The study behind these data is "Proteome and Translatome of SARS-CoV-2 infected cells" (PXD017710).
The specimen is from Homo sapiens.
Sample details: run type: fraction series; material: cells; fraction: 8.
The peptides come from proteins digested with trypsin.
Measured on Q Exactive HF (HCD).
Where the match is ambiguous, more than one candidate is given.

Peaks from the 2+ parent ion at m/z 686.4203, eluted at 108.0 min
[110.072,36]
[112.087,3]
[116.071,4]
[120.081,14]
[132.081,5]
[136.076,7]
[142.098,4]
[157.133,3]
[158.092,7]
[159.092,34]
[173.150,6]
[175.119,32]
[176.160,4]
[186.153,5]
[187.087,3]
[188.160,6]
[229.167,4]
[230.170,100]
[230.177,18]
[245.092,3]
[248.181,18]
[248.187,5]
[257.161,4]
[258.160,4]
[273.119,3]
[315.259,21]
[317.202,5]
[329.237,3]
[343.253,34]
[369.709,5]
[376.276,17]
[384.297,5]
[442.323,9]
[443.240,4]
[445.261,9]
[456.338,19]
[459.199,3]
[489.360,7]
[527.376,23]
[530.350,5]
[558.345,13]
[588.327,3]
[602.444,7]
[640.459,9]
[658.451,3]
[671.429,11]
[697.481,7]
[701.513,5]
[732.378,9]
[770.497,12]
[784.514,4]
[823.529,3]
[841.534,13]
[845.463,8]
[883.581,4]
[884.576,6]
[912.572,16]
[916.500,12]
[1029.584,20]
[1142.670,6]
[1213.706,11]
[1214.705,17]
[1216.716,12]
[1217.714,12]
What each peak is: 175.12 y1 +R; 588.33 y5; 732.38 y7 +GS; 845.46 y8 +L; 916.50 y9 +A; 1029.58 y10 +L; 343.25 b1 +[+229.1629]-L; 456.34 b2 +L; 527.38 b3 +A; 640.46 b4 +L; 697.48 b5 +G; 784.51 b6 +S; 841.53 b7 +G; 912.57 b8 +A; 158.09 y1-NH3; 257.16 y2-NH3; 443.24 y3-NH3; 823.53 b7-H2O; 315.26 a1; 884.58 a8; 273.12 int GSGA; 112.09 imm. R-NH3; 159.09 imm. W; 230.17 whole tag
Matches:
  [+229.1629]-LLALGSGAWVR, probability 0.99
Elemental formula: C61[13C]4H107N16[15N]O15 | Calculated monoisotopic mass: 1370.8237 Da | Share of listed intensity explained: 55% | Protein match: Peroxisomal ATPase PEX6 (PEX6, Q13608) | Stretches of unproven order: W9-V10